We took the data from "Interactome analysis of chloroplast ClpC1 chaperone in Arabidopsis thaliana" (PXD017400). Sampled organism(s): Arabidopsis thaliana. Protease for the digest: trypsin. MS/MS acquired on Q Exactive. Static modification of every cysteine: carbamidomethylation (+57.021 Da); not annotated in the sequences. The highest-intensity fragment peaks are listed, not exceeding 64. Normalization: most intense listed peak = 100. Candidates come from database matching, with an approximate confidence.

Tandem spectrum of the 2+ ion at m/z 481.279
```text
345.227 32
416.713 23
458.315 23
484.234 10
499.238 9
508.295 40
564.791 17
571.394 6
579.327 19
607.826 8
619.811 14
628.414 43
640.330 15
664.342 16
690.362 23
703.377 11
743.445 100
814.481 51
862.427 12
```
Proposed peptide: FADGLAVLR (0.99)
Elemental formula: C44H72N12O12 | Theoretical neutral mass: 960.5393 Da | Explained intensity: 47% | Backbone bonds with an ion: 5 of 8 | Neutral mass: 960.543 Da
Marked peaks: 458.315: y4; 571.394: y5; 628.414: y6; 743.445: y7; 814.481: y8